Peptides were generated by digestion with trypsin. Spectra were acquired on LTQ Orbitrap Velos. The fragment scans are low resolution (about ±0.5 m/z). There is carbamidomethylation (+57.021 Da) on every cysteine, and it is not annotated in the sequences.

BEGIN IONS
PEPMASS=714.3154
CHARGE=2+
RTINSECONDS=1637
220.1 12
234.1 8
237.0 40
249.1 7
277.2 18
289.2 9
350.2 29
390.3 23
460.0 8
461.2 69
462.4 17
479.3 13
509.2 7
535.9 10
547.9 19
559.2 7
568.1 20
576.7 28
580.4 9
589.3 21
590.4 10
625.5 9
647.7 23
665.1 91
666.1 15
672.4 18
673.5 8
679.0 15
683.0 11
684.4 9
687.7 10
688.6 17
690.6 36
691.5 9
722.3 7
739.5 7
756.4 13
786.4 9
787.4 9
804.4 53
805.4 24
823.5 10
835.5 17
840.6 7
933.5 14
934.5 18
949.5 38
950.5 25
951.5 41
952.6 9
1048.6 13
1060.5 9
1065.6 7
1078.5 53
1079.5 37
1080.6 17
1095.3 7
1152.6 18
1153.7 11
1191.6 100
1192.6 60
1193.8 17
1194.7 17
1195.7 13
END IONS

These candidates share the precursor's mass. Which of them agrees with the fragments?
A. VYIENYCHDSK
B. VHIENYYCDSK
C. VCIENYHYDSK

Answer: B
Looking at matched b and y ions, we get 5 for A, 14 for B and 4 for C.

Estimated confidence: secure, 99%
Fragment assignments: 234.1 -> y(2), 237.0 -> b(2), 350.2 -> b(3), 461.2 -> b(4)-H2O, 462.4 -> b(4)-H2O isotope, 479.3 -> b(4), 509.2 -> y(4), 665.1 -> y(10)++, 672.4 -> y(5), 673.5 -> y(5) isotope, 739.5 -> b(6)-NH3, 756.4 -> b(6), 835.5 -> y(6), 949.5 -> y(7), 950.5 -> y(7) isotope, 1060.5 -> y(8)-H2O, 1078.5 -> y(8), 1191.6 -> y(9), 1192.6 -> y(9) isotope, 1194.7 -> b(9), 1195.7 -> b(9) isotope